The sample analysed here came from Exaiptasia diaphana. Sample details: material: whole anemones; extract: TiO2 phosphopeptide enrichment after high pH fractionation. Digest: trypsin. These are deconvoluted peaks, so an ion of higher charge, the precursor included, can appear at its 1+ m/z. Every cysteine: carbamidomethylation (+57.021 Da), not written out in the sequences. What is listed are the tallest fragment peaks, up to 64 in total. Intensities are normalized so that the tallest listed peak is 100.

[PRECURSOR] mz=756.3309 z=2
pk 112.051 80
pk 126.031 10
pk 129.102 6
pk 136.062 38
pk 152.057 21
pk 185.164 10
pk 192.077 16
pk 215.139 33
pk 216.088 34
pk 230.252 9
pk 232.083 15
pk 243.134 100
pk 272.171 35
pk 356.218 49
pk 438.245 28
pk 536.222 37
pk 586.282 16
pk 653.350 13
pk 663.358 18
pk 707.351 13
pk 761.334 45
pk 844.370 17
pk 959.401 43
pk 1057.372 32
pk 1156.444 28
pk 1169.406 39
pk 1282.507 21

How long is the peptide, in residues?
A total of 12 residues.

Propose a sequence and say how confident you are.
IEIVDT[+79.9663]PQPS[+79.9663]PR
Confidence: 99%
Other possibilities: none close

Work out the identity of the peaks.
215.139	a(2)
243.134	b(2)
272.171	y(2)
356.218	b(3)
438.245	y(4)-H3PO4
536.222	y(4)
586.282	y(10)-H3PO4++
653.350	b(6)-H3PO4
663.358	y(6)-H3PO4
761.334	y(6)
844.370	y(7)-H3PO4
1057.372	y(8)
1156.444	y(9)

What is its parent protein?
Bromo domain-containing protein (A0A913YMV8), residues 64 to 75 (not unique: other genes encoding it, 1).

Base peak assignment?
Peak m/z 243.134 -> b(2): the first 2 residues (IE), charge 1+.

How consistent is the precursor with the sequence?
The computed m/z is 756.3308; the error is therefore +0.2 ppm.

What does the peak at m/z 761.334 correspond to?
You are looking at y(6) at m/z 761.334, which corresponds to the last 6 residues (PQPSPR), charge 1+.